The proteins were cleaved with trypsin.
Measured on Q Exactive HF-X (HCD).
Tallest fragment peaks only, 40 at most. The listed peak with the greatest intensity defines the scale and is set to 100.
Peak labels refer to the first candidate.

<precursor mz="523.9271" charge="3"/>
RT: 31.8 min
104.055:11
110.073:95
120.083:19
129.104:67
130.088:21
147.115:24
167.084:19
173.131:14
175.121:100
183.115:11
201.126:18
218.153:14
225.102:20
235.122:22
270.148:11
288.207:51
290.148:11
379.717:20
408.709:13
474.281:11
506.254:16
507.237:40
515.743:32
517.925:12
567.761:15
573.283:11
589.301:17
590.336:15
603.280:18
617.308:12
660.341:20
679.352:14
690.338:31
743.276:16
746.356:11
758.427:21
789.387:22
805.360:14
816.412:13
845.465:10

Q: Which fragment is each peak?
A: 104.055 = immonium M | 110.073 = immonium H | 120.083 = immonium F | 129.104 = y1-H2O | 130.088 = y1-NH3 | 147.115 = y1 | 183.115 = y3 2+ | 201.126 = y2-NH3 | 218.153 = y2 | 225.102 = b2 | 408.709 = y7 2+ | 517.925 = precursor-H2O 3+ | 567.761 = b10 2+ | 573.283 = y10 2+ | 603.280 = b11 2+ | 679.352 = y6 | 816.412 = y7

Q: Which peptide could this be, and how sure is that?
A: HSLSPTMHNEAFAK - 99%

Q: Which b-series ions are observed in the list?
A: b2, b10 and b11.